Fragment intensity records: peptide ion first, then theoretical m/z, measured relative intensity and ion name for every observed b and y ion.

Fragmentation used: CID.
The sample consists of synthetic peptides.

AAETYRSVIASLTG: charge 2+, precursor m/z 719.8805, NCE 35
productMz=272.1241; relInt=3.0; annotation=b3
productMz=290.1711; relInt=4.0; annotation=y3
productMz=373.1718; relInt=5.0; annotation=b4
productMz=377.2031; relInt=7.0; annotation=y4
productMz=448.2402; relInt=13.0; annotation=y5
productMz=452.2665; relInt=2.0; annotation=y9^2
productMz=496.2640; relInt=2.0; annotation=b9^2
productMz=531.7825; relInt=5.0; annotation=b10^2
productMz=533.7982; relInt=1.0; annotation=y10^2
productMz=536.2351; relInt=3.0; annotation=b5
productMz=561.3243; relInt=15.0; annotation=y6
productMz=575.2986; relInt=12.0; annotation=b11^2
productMz=584.3220; relInt=3.0; annotation=y11^2
productMz=631.8406; relInt=17.0; annotation=b12^2
productMz=648.8433; relInt=4.0; annotation=y12^2
productMz=660.3926; relInt=7.0; annotation=y7
productMz=682.3644; relInt=100.0; annotation=b13^2
productMz=684.3619; relInt=10.0; annotation=y13^2
productMz=692.3362; relInt=15.0; annotation=b6
productMz=747.4247; relInt=3.0; annotation=y8
productMz=779.3682; relInt=2.0; annotation=b7
productMz=878.4366; relInt=20.0; annotation=b8
productMz=903.5258; relInt=3.0; annotation=y9
productMz=991.5208; relInt=40.0; annotation=b9
productMz=1062.5579; relInt=34.0; annotation=b10
productMz=1066.5891; relInt=2.0; annotation=y10
productMz=1149.5898; relInt=18.0; annotation=b11
productMz=1167.6368; relInt=2.0; annotation=y11
productMz=1262.6740; relInt=11.0; annotation=b12

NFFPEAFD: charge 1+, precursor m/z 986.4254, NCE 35
productMz=409.1870; relInt=7.0; annotation=b3
productMz=578.2457; relInt=100.0; annotation=y5
productMz=635.2824; relInt=3.0; annotation=b5
productMz=706.3195; relInt=30.0; annotation=b6
productMz=725.3141; relInt=42.0; annotation=y6
productMz=853.3879; relInt=37.0; annotation=b7
productMz=872.3825; relInt=3.0; annotation=y7

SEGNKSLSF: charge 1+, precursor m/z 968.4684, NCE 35
productMz=388.1463; relInt=14.0; annotation=b4
productMz=516.2413; relInt=31.0; annotation=b5
productMz=581.3293; relInt=13.0; annotation=y5
productMz=603.2733; relInt=39.0; annotation=b6
productMz=695.3723; relInt=9.0; annotation=y6
productMz=716.3574; relInt=100.0; annotation=b7
productMz=752.3937; relInt=48.0; annotation=y7
productMz=803.3893; relInt=83.0; annotation=b8
productMz=881.4363; relInt=1.0; annotation=y8

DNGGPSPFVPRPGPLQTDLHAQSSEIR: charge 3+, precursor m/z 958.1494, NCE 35
productMz=288.2030; relInt=3.0; annotation=y2
productMz=464.2358; relInt=4.0; annotation=y8^2
productMz=504.2776; relInt=1.0; annotation=y4
productMz=520.7778; relInt=10.0; annotation=y9^2
productMz=528.2049; relInt=3.0; annotation=b6
productMz=578.2913; relInt=1.0; annotation=y10^2
productMz=591.3097; relInt=4.0; annotation=y5
productMz=625.2576; relInt=1.0; annotation=b7
productMz=628.8151; relInt=3.0; annotation=y11^2
productMz=639.8149; relInt=2.0; annotation=b13^2
productMz=719.3682; relInt=10.0; annotation=y6
productMz=744.8834; relInt=1.0; annotation=b15^2
productMz=772.3260; relInt=1.0; annotation=b8
productMz=790.4053; relInt=15.0; annotation=y7
productMz=797.9128; relInt=2.0; annotation=y14^2
productMz=826.4235; relInt=4.0; annotation=y15^2
productMz=859.4365; relInt=3.0; annotation=b17^2
productMz=871.3945; relInt=6.0; annotation=b9
productMz=874.9500; relInt=11.0; annotation=y16^2
productMz=916.9500; relInt=5.0; annotation=b18^2
productMz=927.4643; relInt=13.0; annotation=y8
productMz=1001.5269; relInt=100.0; annotation=y18^2
productMz=1040.5483; relInt=10.0; annotation=y9
productMz=1042.0214; relInt=10.0; annotation=b20^2
productMz=1051.0610; relInt=28.0; annotation=y19^2
productMz=1077.5399; relInt=8.0; annotation=b21^2
productMz=1124.5483; relInt=11.0; annotation=b11
productMz=1141.5692; relInt=6.0; annotation=b22^2
productMz=1155.5753; relInt=6.0; annotation=y10
productMz=1173.1217; relInt=89.0; annotation=y21^2
productMz=1185.0853; relInt=3.0; annotation=b23^2
productMz=1216.6377; relInt=4.0; annotation=y22^2
productMz=1221.6011; relInt=2.0; annotation=b12
productMz=1228.6013; relInt=2.0; annotation=b24^2
productMz=1256.6229; relInt=6.0; annotation=y11
productMz=1265.1641; relInt=34.0; annotation=y23^2
productMz=1278.6226; relInt=2.0; annotation=b13
productMz=1293.1226; relInt=26.0; annotation=b25^2
productMz=1322.1855; relInt=6.0; annotation=y25^2
productMz=1349.6647; relInt=7.0; annotation=b26^2
productMz=1379.2070; relInt=1.0; annotation=y26^2
productMz=1384.6815; relInt=1.0; annotation=y12
productMz=1832.8926; relInt=5.0; annotation=b18
productMz=1945.9767; relInt=2.0; annotation=b19